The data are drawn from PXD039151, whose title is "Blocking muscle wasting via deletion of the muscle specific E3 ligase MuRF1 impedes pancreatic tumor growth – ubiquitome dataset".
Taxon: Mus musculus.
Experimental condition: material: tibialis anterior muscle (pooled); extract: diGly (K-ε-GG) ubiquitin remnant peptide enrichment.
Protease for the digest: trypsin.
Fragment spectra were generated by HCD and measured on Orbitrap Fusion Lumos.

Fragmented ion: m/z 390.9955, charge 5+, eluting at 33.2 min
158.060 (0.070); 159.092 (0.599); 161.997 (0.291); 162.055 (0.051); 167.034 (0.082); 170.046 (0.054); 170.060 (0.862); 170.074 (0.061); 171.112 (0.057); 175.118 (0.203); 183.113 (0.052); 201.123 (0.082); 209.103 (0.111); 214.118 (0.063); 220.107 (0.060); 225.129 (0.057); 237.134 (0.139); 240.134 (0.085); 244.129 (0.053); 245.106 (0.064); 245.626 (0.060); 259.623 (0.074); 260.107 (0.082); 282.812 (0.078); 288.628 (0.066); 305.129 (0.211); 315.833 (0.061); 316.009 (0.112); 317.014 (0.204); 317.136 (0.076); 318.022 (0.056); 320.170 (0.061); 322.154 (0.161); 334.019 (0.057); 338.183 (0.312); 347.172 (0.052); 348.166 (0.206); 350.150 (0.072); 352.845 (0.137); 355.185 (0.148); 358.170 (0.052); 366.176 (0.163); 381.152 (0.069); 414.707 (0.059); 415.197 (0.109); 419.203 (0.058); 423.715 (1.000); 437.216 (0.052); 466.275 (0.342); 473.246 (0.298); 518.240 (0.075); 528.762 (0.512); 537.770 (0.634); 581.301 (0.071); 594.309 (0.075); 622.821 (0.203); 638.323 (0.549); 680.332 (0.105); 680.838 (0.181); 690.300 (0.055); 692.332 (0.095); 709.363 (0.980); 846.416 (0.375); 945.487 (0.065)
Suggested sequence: WYK[+114.0429]DGIEVHAGDKYR, near certain
Precursor mass error: +1.4 ppm
Matched intensity: 70%
Cleavages seen: 13 of 14
From protein: Titin (Ttn, A2ASS6)
Organism: Mus musculus
Order taken from the database: W1-Y2
Marked peaks:
159.09  immonium W
171.11  int. GI
175.12  y1
209.10  int. HA
225.13  y3-NH3++
237.13  int. VH
244.13  int. DK
282.81  y7+++
315.83  y8+++
320.17  y2-H2O
322.15  a2
338.18  y2
348.17  int. EVH-H2O
350.15  b2
355.19  y6++
358.17  int. K[+114.0429]D
366.18  int. EVH
381.15  int. HAGD
414.71  y7-H2O++
415.20  y7-NH3++
423.72  y7++
437.22  int. EVHA
466.28  y3
473.25  y8++
528.76  y9-H2O++
537.77  y9++
581.30  y4
594.31  y10++
622.82  y11++
638.32  y5
680.33  y12++
692.33  y6-NH3
709.36  y6
846.42  y7
945.49  y8